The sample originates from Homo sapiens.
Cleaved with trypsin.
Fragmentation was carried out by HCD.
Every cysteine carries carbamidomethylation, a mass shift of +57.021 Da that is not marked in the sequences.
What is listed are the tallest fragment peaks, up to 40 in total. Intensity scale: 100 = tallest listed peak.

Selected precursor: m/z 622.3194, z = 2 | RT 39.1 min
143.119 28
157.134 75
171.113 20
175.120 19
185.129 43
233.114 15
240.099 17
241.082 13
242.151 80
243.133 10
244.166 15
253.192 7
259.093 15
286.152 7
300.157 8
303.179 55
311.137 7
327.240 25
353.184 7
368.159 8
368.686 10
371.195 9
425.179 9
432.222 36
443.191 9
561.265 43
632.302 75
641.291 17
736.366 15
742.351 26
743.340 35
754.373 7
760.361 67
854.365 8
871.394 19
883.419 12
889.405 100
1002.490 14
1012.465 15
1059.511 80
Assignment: ALGLEQAEEQR
Reliability: confident
Mass error: +3.1 ppm | Intensity explained: 82% | Cleavages seen: 9 of 10 | Protein match: Kelch-like protein 40 (KLHL40, Q2TBA0) | Position in protein: 2-12 | Protein's organism: Homo sapiens
Annotated peaks:
ion	m/z
y1	175.12
y2	303.18
y3	432.22
y4	561.27
y5	632.30
y6	760.36
y7	889.41
y8	1002.49
y9	1059.51
b2	185.13
b3	242.15
y2-17	286.15
y6-18	742.35
y6-17	743.34
y7-18	871.39
a2	157.13
LG-28 internal	143.12
LG internal	171.11
EE-18 internal	241.08
LE internal	243.13
EE internal	259.09
GLE internal	300.16
LEQ-18 internal	353.18
LEQ internal	371.20